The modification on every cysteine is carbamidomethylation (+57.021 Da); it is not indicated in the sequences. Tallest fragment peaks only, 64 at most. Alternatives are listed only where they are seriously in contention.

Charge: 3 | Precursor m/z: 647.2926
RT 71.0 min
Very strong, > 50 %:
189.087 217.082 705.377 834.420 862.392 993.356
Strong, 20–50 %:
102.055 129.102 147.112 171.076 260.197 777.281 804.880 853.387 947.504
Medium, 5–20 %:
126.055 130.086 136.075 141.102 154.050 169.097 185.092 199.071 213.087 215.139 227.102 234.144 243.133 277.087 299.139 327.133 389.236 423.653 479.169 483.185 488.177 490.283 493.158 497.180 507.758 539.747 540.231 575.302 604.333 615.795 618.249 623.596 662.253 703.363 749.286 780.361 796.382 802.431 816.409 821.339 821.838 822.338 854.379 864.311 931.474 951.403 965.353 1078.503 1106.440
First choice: SEDCRESEIETNTELK
Confidence in the match: 0.99
Elemental formula: C76H126N22O35S
Error: +4.3 ppm
Matched intensity: 69%
Bonds covered: 12 of 15
Taxon: Homo sapiens
Fragment matches:
993.356	b8
834.420	y7
189.087	a2
862.392	y14²⁺
217.082	b2
705.377	y6
260.197	y2
102.055	E immonium
147.112	y1
804.880	y13²⁺
947.504	y8
129.102	y1-H2O
777.281	b6
853.387	y14-H2O²⁺
816.409	y7-H2O
497.180	b8²⁺
604.333	y5
1106.440	b9
130.086	y1-NH3
490.283	y4
488.177	b8-H2O²⁺
215.139	int EI-CO
243.133	int EI
199.071	b2-H2O
864.311	b7
389.236	y3
423.653	b7-H2O²⁺
749.286	a6
618.249	b10²⁺

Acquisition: The origin of the sample is Homo sapiens. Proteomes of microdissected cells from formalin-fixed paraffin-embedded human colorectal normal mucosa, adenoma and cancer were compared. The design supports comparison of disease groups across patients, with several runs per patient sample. Experimental condition: material: colorectal tissue, microdissected cells (FFPE); clinical group: cancer. The digestion used trypsin. How were the ions fragmented? By HCD.